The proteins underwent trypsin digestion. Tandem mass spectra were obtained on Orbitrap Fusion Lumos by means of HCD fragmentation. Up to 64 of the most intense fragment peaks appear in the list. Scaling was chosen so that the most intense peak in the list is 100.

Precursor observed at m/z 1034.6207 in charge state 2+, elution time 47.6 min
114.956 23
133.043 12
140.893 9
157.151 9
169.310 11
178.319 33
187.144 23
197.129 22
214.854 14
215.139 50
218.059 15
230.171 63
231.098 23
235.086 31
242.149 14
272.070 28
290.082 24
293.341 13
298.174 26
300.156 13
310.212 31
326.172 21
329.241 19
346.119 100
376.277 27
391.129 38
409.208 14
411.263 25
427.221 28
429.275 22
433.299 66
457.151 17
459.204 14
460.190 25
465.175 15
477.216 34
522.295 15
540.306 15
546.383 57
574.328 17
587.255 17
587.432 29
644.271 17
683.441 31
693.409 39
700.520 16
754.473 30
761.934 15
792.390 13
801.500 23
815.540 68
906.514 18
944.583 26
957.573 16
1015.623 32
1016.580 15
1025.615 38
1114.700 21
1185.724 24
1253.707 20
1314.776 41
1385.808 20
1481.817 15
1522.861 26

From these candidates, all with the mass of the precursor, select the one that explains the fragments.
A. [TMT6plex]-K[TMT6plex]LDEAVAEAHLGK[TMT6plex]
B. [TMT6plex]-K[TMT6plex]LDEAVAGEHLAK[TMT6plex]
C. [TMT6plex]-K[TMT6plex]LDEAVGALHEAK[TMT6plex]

(A)

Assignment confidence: 99%
What each peak is:
230.171	tag ion
242.149	AVA internal
300.156	EAV internal
376.277	y1
433.299	y2
546.383	y3
587.432	b1
683.441	y4
693.409	b9(2+)
700.520	b2
754.473	y5
761.934	b10(2+)
815.540	b3
944.583	b4
1015.623	b5
1025.615	precursor-H2O(2+)
1114.700	b6
1185.724	b7
1253.707	y10
1314.776	b8
1385.808	b9
1481.817	y12
1522.861	b10